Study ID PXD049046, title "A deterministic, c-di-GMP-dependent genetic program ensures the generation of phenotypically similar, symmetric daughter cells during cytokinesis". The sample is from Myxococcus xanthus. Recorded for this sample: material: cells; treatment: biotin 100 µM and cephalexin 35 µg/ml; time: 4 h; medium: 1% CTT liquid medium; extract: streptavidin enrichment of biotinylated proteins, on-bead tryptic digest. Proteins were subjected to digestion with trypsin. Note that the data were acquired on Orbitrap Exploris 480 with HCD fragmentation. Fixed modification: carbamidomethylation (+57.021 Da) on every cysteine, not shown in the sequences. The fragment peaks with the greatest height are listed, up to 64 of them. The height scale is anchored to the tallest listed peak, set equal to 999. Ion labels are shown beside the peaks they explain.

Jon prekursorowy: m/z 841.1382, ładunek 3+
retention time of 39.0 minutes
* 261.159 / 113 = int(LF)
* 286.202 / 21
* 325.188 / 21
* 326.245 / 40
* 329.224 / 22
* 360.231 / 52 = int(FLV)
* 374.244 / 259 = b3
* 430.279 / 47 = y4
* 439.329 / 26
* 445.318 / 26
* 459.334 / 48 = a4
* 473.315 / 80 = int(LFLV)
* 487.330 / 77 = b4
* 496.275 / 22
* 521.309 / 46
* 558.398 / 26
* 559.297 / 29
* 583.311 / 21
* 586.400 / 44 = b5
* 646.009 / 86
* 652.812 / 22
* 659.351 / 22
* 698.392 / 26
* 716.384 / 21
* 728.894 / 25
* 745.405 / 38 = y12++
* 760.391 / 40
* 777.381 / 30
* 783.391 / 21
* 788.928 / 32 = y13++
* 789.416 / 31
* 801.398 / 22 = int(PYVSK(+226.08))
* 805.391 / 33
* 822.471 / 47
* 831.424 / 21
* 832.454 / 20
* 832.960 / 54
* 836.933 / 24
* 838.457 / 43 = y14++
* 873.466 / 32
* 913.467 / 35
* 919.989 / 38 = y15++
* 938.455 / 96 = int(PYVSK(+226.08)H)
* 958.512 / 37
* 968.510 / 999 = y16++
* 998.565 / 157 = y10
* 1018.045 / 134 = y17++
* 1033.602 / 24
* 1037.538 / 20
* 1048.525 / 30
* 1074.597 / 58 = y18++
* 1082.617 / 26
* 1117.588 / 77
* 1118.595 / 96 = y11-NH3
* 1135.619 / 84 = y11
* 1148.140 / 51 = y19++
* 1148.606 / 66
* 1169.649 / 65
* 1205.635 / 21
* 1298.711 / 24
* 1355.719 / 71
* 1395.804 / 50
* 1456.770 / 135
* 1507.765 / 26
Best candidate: LLFLVPYVSK(+226.08)HPGVTVDALAR
Certainty: 0.90
Theoretical neutral mass: 2520.3927 Da | Share of listed intensity explained: 62% | Bond coverage: 11 of 20 | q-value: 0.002 | Measured neutral mass: 2520.393 Da | Order not shown by the fragments: P12-D17, A18-R21